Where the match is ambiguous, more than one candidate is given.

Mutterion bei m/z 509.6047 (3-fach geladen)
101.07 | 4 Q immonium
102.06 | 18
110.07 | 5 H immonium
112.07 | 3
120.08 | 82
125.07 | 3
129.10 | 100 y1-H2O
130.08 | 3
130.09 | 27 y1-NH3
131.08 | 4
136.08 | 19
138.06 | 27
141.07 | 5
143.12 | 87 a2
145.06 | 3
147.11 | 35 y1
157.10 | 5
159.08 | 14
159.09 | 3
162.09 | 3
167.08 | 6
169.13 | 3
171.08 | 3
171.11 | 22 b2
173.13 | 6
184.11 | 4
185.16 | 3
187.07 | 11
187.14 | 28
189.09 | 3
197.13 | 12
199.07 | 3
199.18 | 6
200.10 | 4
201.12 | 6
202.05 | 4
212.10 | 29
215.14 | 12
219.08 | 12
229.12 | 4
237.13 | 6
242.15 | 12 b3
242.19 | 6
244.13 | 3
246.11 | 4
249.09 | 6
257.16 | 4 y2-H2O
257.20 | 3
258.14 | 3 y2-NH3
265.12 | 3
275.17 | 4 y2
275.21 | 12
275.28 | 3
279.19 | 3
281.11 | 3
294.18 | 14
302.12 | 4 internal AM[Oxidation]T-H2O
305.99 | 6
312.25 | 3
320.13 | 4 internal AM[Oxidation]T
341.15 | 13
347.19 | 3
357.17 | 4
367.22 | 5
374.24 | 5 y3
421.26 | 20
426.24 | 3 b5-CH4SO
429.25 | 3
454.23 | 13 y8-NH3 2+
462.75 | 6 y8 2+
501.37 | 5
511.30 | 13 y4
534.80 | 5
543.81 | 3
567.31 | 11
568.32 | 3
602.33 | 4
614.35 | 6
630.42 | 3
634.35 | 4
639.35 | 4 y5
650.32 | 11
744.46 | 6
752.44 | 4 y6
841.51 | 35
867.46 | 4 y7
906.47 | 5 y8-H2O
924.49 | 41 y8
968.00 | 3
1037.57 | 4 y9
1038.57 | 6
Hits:
1. GLAM[Oxidation]TLGDLQHVQK (0.99)
Formula: C65H111N19O21S | Calculated monoisotopic mass: 1525.7923 Da | Explained intensity: 42% | Backbone bonds with an ion: 11 of 13 | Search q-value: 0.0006 | Protein: Phosphoribosylformylglycinamidine synthase (purL, Q18CW3) | Protein positions: 195-208 | Protein's organism: Clostridioides difficile | Residues the ladder does not order: G1-L2, M4-T5

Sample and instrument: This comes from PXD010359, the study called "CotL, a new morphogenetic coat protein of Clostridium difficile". Organism of origin: Clostridioides difficile 630. The sample: strain: 630; material: spores; extract: total spore proteins, urea 8 M. Cleavage enzyme: trypsin. Instrument: Q Exactive HF (fragmentation by HCD).